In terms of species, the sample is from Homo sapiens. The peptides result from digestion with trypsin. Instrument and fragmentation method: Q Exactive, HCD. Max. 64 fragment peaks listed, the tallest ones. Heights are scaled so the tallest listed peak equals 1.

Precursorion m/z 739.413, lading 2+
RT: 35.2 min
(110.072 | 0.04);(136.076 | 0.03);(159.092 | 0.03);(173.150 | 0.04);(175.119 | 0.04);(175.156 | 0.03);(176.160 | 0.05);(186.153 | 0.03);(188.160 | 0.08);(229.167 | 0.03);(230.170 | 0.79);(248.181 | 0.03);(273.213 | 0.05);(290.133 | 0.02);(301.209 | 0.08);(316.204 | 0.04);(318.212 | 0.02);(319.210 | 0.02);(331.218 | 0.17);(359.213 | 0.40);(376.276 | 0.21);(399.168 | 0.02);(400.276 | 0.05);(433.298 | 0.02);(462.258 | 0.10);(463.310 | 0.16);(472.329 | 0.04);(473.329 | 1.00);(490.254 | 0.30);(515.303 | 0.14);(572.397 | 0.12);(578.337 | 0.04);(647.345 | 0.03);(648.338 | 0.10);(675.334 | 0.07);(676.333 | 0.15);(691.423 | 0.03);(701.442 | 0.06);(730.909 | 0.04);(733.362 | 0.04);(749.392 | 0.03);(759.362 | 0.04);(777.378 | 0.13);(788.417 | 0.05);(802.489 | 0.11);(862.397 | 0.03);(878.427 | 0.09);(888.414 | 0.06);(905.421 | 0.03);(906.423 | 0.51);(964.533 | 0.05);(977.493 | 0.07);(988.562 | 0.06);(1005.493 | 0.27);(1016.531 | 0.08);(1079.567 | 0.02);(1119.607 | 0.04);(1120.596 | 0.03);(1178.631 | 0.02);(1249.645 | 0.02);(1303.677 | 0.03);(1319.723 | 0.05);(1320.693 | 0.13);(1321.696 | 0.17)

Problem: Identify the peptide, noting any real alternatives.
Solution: (tmt)-EMWTEVPK(tmt)
Chance of being right: 99%

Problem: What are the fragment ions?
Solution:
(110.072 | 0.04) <none>;(136.076 | 0.03) <none>;(159.092 | 0.03) <imm W>;(173.150 | 0.04) <none>;(175.119 | 0.04) <none>;(175.156 | 0.03) <none>;(176.160 | 0.05) <none>;(186.153 | 0.03) <none>;(188.160 | 0.08) <none>;(229.167 | 0.03) <none>;(230.170 | 0.79) <whole tag>;(248.181 | 0.03) <none>;(273.213 | 0.05) <none>;(290.133 | 0.02) <none>;(301.209 | 0.08) <none>;(316.204 | 0.04) <none>;(318.212 | 0.02) <none>;(319.210 | 0.02) <none>;(331.218 | 0.17) <a1>;(359.213 | 0.40) <b1>;(376.276 | 0.21) <y1>;(399.168 | 0.02) <none>;(400.276 | 0.05) <none>;(433.298 | 0.02) <none>;(462.258 | 0.10) <a2>;(463.310 | 0.16) <none>;(472.329 | 0.04) <none>;(473.329 | 1.00) <y2>;(490.254 | 0.30) <b2>;(515.303 | 0.14) <none>;(572.397 | 0.12) <y3>;(578.337 | 0.04) <none>;(647.345 | 0.03) <none>;(648.338 | 0.10) <a3>;(675.334 | 0.07) <none>;(676.333 | 0.15) <b3>;(691.423 | 0.03) <none>;(701.442 | 0.06) <y4>;(730.909 | 0.04) <none>;(733.362 | 0.04) <none>;(749.392 | 0.03) <none>;(759.362 | 0.04) <none>;(777.378 | 0.13) <b4>;(788.417 | 0.05) <none>;(802.489 | 0.11) <y5>;(862.397 | 0.03) <none>;(878.427 | 0.09) <a5>;(888.414 | 0.06) <b5-H2O>;(905.421 | 0.03) <none>;(906.423 | 0.51) <b5>;(964.533 | 0.05) <none>;(977.493 | 0.07) <a6>;(988.562 | 0.06) <y6>;(1005.493 | 0.27) <b6>;(1016.531 | 0.08) <none>;(1079.567 | 0.02) <none>;(1119.607 | 0.04) <y7>;(1120.596 | 0.03) <none>;(1178.631 | 0.02) <none>;(1249.645 | 0.02) <none>;(1303.677 | 0.03) <none>;(1319.723 | 0.05) <none>;(1320.693 | 0.13) <none>;(1321.696 | 0.17) <none>